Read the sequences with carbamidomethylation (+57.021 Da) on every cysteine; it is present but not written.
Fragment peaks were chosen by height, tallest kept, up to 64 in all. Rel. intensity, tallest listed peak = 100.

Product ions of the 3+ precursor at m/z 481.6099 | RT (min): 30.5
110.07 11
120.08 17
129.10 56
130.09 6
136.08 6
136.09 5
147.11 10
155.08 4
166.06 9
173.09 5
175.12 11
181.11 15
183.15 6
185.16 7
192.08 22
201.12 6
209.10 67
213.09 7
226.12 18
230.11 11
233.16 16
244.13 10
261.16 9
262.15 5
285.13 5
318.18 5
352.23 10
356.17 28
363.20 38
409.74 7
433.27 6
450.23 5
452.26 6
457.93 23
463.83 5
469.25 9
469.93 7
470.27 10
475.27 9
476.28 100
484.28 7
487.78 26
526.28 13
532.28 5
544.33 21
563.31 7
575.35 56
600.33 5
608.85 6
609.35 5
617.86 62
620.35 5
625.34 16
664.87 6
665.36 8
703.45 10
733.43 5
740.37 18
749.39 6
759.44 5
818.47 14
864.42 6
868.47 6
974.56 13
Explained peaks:
110.07,imm H
120.08,imm F
175.12,y1
181.11,a2
209.10,b2
233.16,internal FL-CO
244.13,internal DK
261.16,internal FL
262.15,y2
285.13,internal HF
318.18,internal FLG
352.23,y6++
356.17,b3
363.20,y3
409.74,y7++
457.93,y12+++
469.25,b4
476.28,y4
484.28,b9++
487.78,y9++
526.28,b5
544.33,y10++
575.35,y5
608.85,y11-H2O++
609.35,y11-NH3++
617.86,y11++
625.34,b6
703.45,y6
740.37,b7
818.47,y7
868.47,b8
974.56,y9
Shortlist:
1. AHFLGVDKVITSR | 99%
Elemental formula: C65H107N19O18
Calculated mass: 1441.8041 Da
Precursor mass error: +2.6 ppm
Neutral mass: 1441.808 Da
Cleavage: one end was not made by the enzyme
Stretches of unproven order: none

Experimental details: Experimental condition: run type: standard; material: synthetic tryptic peptide pool. The instrument in this experiment was Orbitrap Fusion ETD; ions were fragmented by HCD. The peptides are synthetic standards.